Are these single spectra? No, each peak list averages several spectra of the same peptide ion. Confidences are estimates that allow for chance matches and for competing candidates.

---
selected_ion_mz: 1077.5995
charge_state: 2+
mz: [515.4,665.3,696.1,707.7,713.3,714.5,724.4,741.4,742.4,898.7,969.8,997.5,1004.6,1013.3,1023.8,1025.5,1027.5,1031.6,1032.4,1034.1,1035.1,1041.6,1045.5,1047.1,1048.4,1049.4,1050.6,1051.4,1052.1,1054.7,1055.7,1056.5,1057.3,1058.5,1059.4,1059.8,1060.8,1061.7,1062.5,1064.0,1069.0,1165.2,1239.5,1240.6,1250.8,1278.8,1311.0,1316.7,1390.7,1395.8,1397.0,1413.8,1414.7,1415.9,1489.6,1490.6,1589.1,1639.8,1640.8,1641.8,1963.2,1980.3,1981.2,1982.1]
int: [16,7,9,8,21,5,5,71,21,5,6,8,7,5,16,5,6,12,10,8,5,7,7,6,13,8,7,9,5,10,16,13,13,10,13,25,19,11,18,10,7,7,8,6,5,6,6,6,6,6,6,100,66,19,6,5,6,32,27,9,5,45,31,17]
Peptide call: GITSRPEPPSAAILVVYLDR, probability 99%
Chemical formula: C97H160N26O29; Intensity explained: 55%; Source protein: Extended synaptotagmin-1 (Esyt1, Q9Z1X1); Protein positions: 459-478; Organism: Rattus norvegicus
Assigned peaks: 515.4 b(5), 665.3 y(5), 696.1 b(14)(2+), 707.7 y(13)(2+), 713.3 a(7), 724.4 b(7)-17, 741.4 b(7), 742.4 b(7) 13C, 898.7 y(16)(2+), 1004.6 b(10)-18, 1316.7 y(12), 1390.7 b(14), 1395.8 y(13)-18, 1397.0 y(13)-18 13C, 1413.8 y(13), 1414.7 y(13) 13C, 1589.1 b(16), 1639.8 y(15), 1640.8 y(15) 13C, 1963.2 b(19)-17, 1980.3 b(19), 1981.2 b(19) 13C

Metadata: The origin of the sample is Rattus norvegicus. The technique used to fragment the peptides was CID. Fragment tolerance: 0.5 m/z.